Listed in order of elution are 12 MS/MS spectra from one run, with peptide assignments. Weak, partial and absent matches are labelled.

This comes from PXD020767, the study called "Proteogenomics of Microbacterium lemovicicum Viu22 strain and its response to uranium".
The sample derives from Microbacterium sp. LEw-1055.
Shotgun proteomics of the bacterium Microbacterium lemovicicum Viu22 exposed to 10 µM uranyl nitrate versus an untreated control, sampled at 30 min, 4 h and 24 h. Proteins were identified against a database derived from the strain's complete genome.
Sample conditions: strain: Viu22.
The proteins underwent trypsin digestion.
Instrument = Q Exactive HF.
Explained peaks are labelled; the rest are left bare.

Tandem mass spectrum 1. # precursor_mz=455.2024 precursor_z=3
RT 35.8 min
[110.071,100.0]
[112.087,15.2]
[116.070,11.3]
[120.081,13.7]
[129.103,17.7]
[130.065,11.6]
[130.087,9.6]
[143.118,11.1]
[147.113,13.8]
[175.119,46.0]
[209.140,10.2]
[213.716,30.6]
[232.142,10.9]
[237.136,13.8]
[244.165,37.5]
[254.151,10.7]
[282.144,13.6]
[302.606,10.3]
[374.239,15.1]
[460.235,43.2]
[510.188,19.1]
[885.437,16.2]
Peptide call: unknown

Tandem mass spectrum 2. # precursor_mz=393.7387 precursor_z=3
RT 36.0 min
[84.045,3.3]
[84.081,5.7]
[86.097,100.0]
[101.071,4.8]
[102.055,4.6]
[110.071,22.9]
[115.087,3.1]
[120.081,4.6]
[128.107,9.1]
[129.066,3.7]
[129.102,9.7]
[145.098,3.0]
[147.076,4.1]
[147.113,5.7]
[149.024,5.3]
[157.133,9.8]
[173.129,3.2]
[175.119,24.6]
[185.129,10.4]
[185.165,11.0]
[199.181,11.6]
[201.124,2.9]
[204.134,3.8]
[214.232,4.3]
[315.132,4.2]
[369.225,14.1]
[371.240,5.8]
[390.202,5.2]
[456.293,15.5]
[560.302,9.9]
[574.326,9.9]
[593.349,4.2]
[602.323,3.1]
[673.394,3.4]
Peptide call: none found

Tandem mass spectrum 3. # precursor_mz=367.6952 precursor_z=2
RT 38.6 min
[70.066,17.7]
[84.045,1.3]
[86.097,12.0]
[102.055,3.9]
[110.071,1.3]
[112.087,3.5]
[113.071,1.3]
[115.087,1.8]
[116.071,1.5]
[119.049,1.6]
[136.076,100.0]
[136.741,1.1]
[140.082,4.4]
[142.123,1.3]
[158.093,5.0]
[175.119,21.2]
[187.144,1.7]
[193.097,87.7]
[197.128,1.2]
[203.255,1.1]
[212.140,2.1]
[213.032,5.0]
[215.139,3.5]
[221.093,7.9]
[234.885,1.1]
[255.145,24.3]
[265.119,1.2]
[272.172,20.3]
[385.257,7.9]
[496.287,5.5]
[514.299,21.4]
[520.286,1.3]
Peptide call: not identified

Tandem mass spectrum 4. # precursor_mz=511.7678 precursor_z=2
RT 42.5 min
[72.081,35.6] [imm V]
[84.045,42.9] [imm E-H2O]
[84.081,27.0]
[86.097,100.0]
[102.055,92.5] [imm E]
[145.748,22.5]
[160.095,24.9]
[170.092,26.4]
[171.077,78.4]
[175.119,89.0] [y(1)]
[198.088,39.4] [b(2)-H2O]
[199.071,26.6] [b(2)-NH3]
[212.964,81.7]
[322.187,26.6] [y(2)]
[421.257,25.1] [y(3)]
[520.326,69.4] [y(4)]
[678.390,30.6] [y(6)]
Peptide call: QSESAVVFR 0.95

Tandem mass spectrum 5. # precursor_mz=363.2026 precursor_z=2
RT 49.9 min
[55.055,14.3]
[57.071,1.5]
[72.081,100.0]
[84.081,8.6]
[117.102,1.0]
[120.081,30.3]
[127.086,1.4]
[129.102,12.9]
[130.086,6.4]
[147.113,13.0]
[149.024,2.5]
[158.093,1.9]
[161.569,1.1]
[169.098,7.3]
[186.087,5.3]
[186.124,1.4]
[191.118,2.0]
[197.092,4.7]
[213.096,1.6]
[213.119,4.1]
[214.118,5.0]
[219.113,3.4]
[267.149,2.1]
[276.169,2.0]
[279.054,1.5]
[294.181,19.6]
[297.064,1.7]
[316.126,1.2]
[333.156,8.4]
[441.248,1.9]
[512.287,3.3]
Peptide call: none found

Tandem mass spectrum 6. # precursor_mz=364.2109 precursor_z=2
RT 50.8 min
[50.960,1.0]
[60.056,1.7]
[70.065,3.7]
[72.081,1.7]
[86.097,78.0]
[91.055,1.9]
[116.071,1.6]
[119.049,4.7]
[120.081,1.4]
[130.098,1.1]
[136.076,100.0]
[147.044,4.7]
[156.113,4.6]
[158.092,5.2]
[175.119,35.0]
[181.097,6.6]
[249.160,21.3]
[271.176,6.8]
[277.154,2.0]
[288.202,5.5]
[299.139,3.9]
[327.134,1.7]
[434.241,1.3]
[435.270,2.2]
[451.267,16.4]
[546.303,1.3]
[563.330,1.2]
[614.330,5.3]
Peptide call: unassigned

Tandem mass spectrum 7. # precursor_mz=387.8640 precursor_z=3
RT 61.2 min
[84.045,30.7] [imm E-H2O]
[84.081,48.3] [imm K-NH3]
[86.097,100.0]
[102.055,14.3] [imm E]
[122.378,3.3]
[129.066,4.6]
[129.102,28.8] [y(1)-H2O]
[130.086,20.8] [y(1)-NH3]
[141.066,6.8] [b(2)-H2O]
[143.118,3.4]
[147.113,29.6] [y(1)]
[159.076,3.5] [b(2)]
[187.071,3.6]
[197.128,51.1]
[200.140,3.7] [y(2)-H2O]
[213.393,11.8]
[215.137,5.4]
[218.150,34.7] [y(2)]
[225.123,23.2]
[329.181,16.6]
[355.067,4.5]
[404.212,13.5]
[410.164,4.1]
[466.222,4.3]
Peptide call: TGKSEPQTDAK 0.75

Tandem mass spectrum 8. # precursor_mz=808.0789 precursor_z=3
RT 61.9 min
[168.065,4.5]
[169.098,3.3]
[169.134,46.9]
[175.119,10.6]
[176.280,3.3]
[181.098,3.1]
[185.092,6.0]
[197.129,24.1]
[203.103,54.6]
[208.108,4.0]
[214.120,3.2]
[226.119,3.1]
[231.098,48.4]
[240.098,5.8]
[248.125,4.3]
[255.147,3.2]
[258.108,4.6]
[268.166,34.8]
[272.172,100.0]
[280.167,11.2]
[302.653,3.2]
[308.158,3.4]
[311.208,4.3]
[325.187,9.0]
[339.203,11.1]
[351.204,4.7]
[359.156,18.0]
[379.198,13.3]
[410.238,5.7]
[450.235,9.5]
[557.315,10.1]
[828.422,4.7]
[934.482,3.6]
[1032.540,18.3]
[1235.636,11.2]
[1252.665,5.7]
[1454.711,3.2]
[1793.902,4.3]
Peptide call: no confident match

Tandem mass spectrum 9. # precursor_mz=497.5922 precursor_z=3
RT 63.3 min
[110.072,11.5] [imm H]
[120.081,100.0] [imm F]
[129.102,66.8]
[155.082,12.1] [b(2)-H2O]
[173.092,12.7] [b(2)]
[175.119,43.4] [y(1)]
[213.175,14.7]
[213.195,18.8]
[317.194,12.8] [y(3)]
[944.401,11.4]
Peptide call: ATFYRHQQAAAAR 0.70

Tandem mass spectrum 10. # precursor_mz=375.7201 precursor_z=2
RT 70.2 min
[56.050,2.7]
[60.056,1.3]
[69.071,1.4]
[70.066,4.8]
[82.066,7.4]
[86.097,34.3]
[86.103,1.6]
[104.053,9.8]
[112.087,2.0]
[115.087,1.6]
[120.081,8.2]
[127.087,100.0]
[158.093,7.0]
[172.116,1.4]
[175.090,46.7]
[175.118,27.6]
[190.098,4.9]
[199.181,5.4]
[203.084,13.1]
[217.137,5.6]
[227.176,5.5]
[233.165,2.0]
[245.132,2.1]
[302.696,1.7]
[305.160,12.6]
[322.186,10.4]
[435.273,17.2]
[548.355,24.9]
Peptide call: none found

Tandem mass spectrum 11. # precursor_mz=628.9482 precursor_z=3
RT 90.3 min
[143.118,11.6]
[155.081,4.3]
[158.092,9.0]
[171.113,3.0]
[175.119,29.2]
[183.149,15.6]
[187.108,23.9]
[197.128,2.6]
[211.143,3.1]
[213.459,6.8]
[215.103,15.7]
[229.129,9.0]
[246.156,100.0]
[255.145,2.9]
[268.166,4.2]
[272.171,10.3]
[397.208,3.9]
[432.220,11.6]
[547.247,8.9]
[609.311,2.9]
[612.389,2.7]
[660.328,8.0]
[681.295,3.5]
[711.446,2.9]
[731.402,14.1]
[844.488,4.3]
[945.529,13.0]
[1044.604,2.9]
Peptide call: unidentified

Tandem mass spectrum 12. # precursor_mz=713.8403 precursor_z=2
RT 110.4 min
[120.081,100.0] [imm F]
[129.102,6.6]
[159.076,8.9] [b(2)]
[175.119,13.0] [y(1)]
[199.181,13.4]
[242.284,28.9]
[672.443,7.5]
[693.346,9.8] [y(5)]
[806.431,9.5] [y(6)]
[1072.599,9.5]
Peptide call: TGFEDALFANWR 0.90